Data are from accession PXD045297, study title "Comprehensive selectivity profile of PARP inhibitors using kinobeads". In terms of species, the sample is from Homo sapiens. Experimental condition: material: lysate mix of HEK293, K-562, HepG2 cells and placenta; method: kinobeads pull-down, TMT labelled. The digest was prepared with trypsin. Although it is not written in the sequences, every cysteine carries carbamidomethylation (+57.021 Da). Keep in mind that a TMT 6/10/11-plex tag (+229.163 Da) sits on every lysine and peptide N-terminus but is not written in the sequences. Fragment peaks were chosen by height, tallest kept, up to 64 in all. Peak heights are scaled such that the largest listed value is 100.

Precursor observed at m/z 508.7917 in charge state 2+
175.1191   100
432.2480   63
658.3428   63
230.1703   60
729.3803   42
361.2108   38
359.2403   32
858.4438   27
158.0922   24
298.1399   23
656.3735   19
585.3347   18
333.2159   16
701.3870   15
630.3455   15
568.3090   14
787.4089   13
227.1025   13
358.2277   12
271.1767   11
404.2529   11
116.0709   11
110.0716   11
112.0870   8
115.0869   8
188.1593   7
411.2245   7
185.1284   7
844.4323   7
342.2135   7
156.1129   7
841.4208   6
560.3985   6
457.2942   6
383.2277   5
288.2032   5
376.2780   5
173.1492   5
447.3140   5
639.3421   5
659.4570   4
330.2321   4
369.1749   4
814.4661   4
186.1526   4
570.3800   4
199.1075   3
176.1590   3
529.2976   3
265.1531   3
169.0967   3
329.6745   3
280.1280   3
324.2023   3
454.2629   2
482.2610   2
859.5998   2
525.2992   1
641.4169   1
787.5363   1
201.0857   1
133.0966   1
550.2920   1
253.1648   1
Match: MAPEALR (99%)
Elemental formula: C41[13C]4H78N11[15N]O12S
Mass error: +0.1 ppm
Organism: Homo sapiens
Observed mass: 1015.569 Da
Specificity: one end was not made by the enzyme
Residues the ladder does not order: none
Explained peaks:
175.1191   100 "y1"
432.2480   63 "b2"
658.3428   63 "b4"
230.1703   60 "tag ion"
729.3803   42 "b5"
361.2108   38 "b1"
359.2403   32 "y3"
858.4438   27 "n/a"
158.0922   24 "y1-NH3"
298.1399   23 "internal APE"
656.3735   19 "y6"
585.3347   18 "y5"
333.2159   16 "a1"
701.3870   15 "a5"
630.3455   15 "a4"
568.3090   14 "y5-NH3"
787.4089   13 "n/a"
227.1025   13 "internal PE"
358.2277   12 "n/a"
271.1767   11 "y2-NH3"
404.2529   11 "a2"
116.0709   11 "n/a"
110.0716   11 "n/a"
112.0870   8 "Imm-R-NH3"
115.0869   8 "n/a"
188.1593   7 "n/a"
411.2245   7 "internal PEAL"
185.1284   7 "internal AL"
844.4323   7 "n/a"
342.2135   7 "y3-NH3"
156.1129   7 "n/a"
841.4208   6 "n/a"
560.3985   6 "n/a"
457.2942   6 "n/a"
383.2277   5 "n/a"
288.2032   5 "y2"
376.2780   5 "n/a"
173.1492   5 "n/a"
447.3140   5 "n/a"
639.3421   5 "y6-NH3"
659.4570   4 "n/a"
330.2321   4 "n/a"
369.1749   4 "internal APEA"
814.4661   4 "n/a"
186.1526   4 "n/a"
570.3800   4 "n/a"
199.1075   3 "internal PE-CO"
176.1590   3 "n/a"
529.2976   3 "b3"
265.1531   3 "n/a"
169.0967   3 "internal AP"
329.6745   3 "n/a"
280.1280   3 "internal APE-H2O"
324.2023   3 "n/a"
454.2629   2 "n/a"
482.2610   2 "n/a"
859.5998   2 "n/a"
525.2992   1 "n/a"
641.4169   1 "n/a"
787.5363   1 "n/a"
201.0857   1 "internal EA"
133.0966   1 "n/a"
550.2920   1 "n/a"
253.1648   1 "n/a"